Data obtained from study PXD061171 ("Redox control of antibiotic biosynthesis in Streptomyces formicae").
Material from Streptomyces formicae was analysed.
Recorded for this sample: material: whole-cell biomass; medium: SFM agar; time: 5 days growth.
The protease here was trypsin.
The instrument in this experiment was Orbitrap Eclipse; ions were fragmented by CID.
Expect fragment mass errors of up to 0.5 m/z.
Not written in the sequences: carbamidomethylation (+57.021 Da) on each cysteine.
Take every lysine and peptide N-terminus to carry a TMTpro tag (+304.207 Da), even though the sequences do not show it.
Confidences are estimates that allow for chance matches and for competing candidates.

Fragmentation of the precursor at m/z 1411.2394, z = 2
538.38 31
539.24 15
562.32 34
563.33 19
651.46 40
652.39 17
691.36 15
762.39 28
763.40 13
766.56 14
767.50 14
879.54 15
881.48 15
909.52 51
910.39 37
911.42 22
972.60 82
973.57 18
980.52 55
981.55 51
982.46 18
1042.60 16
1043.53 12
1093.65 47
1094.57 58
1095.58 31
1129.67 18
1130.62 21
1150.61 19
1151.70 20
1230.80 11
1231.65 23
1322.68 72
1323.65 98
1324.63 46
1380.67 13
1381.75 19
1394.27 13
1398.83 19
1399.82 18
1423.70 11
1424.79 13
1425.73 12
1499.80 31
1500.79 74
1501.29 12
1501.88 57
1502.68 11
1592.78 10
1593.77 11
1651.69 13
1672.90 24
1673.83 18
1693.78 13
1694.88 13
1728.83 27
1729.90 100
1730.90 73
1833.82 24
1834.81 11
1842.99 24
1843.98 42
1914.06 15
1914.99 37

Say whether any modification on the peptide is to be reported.
No, nothing to report.

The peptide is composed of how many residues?
A total of 22 residues.

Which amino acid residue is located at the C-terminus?
The residue is lysine (K).

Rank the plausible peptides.
  AADEAFALGGDTPATSYLDISK (prob. 0.99)

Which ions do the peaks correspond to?
1322.68 b(11), 980.52 b(7), 909.52 b(6), 1093.65 b(8), 651.46 y(3), 910.39 b(6) iso1, 562.32 b(3), 538.38 y(2), 1499.80 y(11), 762.39 b(5), 1728.83 y(14), 1130.62 y(19)++, 1398.83 y(10), 1150.61 b(9), 1381.75 y(10)-NH3, 1129.67 y(7), 1399.82 y(10) iso1, 652.39 y(3) iso1, 1042.60 y(6), 881.48 a(6), 691.36 b(4), 879.54 y(5), 766.56 y(4), 763.40 b(5) iso1, 1043.53 y(6) iso1, 1230.80 y(8), 1423.70 b(12)

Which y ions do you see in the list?
y2, y3, y4, y5, y6, y7, y8, y10, y11, y14 and y19.